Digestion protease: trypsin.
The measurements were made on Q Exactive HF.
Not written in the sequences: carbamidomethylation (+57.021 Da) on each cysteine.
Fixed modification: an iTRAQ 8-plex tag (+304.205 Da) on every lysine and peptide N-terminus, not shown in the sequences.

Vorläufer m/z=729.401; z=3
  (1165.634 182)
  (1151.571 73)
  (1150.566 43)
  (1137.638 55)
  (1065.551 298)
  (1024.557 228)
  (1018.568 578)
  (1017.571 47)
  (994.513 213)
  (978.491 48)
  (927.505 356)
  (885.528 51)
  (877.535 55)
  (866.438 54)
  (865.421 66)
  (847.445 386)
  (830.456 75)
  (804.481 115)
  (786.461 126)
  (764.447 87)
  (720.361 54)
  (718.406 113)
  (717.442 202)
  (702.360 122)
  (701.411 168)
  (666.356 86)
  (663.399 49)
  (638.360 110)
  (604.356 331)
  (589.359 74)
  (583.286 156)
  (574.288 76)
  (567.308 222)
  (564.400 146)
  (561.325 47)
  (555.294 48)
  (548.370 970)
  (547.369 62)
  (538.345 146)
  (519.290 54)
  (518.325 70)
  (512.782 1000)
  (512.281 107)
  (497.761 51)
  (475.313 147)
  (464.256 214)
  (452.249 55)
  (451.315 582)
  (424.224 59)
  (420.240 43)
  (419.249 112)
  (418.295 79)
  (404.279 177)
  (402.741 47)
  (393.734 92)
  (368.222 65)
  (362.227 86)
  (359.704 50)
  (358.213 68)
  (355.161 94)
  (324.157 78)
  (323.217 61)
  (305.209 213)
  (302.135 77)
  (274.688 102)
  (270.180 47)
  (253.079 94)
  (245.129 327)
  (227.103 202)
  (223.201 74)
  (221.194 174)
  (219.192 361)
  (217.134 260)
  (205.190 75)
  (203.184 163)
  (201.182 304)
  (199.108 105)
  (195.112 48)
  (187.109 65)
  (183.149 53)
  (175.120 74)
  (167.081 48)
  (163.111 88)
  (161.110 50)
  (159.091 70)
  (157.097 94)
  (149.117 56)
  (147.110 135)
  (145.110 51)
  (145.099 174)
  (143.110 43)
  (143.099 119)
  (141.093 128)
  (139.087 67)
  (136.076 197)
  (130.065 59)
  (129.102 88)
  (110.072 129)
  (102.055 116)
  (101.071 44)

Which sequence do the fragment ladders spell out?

At charge 3+, a precursor m/z of 729.401 gives a neutral mass of 2185.181 Da.

Stepping through the y ions from the C-terminus, beginning from water plus a proton (19.018):
y1 451.315: +432.297 = K(+304.21)
y2 548.370: +97.055 = P
y3 663.399: +115.029 = D
y4 764.447: +101.048 = T
y5 877.535: +113.088 = L/I
From the last y ion to the whole peptide (MH+): 1308.65 = an open gap

For the b series, read from the N-terminus and start from a proton (1.007):
b1 404.279: +403.272 = V with the terminal +304.21
b2 518.325: +114.046 = N
b3 589.359: +71.034 = A
b4 718.406: +129.047 = E
b5 847.445: +129.039 = E
b6 994.513: +147.068 = F
b7 1065.551: +71.038 = A

Across the two ladders, b 1065.551 to the complement of y 877.535: 244.11 = a gap that fits F + P, or L/I + M (order open)

So far the sequence reads VNAEEFA<244.11>LTDPK, with masses in place of the unread parts. Read L as L or I.

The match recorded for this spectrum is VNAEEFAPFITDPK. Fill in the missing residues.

244.11 Da is PF, whose residues add up to 244.121.
Whole peptide: calculated 2185.188 Da, measured 2185.181.

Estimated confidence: 0.99
Fragment annotation:
mz,ion
102.055,imm(E)
274.688,y2²⁺
305.209,tag ion
358.213,int. PFI
404.279,b1
451.315,y1
518.325,b2
548.370,y2
561.325,y7²⁺
574.288,int. PFITD
589.359,b3
663.399,y3
718.406,b4
764.447,y4
847.445,b5
877.535,y5
994.513,b6
1065.551,b7